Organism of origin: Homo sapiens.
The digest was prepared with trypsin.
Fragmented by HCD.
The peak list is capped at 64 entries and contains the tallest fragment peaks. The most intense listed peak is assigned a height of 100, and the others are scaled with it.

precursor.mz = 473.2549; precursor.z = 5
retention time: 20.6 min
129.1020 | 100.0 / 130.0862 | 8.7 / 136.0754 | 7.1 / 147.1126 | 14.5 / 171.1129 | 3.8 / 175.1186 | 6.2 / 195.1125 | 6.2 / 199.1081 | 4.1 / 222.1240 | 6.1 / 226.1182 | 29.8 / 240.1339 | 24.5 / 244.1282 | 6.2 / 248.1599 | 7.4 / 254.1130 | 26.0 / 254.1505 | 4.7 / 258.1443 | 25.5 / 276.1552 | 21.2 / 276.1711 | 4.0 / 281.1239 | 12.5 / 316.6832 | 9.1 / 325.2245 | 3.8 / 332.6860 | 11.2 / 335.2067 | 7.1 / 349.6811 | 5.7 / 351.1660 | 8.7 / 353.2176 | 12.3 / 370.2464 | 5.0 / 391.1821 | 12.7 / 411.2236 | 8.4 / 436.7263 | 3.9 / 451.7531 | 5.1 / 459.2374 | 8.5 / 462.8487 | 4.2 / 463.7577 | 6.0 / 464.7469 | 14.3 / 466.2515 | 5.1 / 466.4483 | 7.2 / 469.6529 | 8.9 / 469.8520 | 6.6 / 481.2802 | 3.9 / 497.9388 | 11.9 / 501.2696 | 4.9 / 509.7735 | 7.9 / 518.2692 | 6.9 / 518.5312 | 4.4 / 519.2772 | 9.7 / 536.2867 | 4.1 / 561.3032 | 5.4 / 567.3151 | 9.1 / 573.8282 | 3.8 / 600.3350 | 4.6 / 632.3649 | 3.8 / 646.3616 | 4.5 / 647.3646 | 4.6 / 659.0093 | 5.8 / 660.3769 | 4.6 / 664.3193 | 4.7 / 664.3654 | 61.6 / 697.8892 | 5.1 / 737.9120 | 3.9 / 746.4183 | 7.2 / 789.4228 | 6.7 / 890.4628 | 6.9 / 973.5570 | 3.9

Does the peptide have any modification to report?
No, none to report.

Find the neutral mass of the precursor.
Multiplying (m/z − 1.00728) by 5 gives a neutral mass of 2361.238 Da.

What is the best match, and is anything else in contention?
* EKLQEDKPTFKKEEIKDEK | 99%

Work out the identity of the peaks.
129.1020: y1-H2O
258.1443: b2
240.1339: b2-H2O
276.1552: y2
147.1126: y1
391.1821: y3
353.2176: b3-H2O
497.9388: y12+++
519.2772: y4
316.6832: y5++
469.6529: parent-H2O^5
130.0862: y1-NH3
509.7735: y8++
746.4183: y12++
469.8520: parent-NH3^5
697.8892: y11++
370.2464: internal KLQ
501.2696: y4-H2O
647.3646: y10++
436.7263: y7-H2O++
481.2802: b4-H2O
632.3649: y5
573.8282: y9++